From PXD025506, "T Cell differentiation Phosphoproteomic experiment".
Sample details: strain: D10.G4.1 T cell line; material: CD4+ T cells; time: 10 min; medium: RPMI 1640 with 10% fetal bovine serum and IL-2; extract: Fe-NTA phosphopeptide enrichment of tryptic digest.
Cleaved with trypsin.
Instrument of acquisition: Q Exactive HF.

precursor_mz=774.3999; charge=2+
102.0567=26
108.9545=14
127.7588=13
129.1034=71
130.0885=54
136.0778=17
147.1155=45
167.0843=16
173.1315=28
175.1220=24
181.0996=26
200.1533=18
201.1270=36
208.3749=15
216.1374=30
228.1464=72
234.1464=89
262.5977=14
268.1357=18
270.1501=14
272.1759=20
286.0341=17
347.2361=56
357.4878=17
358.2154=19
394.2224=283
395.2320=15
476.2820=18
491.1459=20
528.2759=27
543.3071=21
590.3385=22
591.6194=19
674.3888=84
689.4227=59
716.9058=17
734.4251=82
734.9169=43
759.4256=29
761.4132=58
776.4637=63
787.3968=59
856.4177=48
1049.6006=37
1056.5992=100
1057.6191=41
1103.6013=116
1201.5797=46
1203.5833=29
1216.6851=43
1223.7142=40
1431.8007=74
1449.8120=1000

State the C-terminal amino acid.
K = lysine.

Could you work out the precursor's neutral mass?
From (m/z − 1.00728) × 2 we get 1546.785 Da.

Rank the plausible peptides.
RAPS[+79.9663]PVVSPTELSK, probability 0.99

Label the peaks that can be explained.
102.0567 (immonium E), 129.1034 (y(1)-H2O), 130.0885 (y(1)-NH3), 147.1155 (y(1)), 200.1533 (a(2)), 216.1374 (y(2)-H2O), 228.1464 (b(2)), 234.1464 (y(2)), 347.2361 (y(3)), 394.2224 (b(4)-H3PO4), 476.2820 (y(4)), 528.2759 (internal PTELS), 590.3385 (b(6)-H3PO4), 674.3888 (y(6)), 689.4227 (b(7)-H3PO4), 761.4132 (y(7)), 776.4637 (b(8)-H3PO4), 787.3968 (b(7)), 856.4177 (b(8)-H2O), 1056.5992 (y(10)), 1103.6013 (b(11)-H3PO4), 1201.5797 (b(11)), 1216.6851 (b(12)-H3PO4)

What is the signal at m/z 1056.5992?
The ion y(10) accounts for m/z 1056.5992: the last 10 residues (PVVSPTELSK), charge 1+.

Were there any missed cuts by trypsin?
1, C-terminal to R1.

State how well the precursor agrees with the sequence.
That is an error of +6.2 ppm, since the calculated m/z is 774.3951.

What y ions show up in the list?
y1, y2, y3, y4, y6, y7 and y10.